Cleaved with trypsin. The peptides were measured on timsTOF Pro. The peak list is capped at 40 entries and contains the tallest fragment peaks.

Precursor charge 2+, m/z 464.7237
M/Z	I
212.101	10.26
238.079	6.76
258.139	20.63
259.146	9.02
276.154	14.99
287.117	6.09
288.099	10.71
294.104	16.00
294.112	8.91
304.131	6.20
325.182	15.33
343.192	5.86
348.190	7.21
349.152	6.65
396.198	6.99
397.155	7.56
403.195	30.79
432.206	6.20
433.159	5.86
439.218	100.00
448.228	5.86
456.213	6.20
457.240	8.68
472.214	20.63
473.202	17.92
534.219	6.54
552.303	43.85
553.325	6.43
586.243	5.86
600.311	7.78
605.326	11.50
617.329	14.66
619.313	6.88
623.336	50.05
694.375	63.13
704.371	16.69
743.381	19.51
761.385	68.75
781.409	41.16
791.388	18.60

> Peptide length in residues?
A total of 8 residues.

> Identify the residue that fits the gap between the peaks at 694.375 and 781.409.
A residue mass of 87.032, that of serine (S), matches the observed gap of 87.034.

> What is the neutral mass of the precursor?
927.433 Da, the result of (m/z minus 1.00728) times 2.

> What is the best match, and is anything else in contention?
- M[+15.9949]SAALYEK: very strong

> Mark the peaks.
439.218 is y3; 694.375 is y6; 623.336 is y5; 552.303 is y4; 781.409 is y7; 472.214 is b5-H2O; 276.154 is y2; 605.326 is y5-H2O; 288.099 is b3-H2O; 348.190 is int ALY; 456.213 is p-NH3++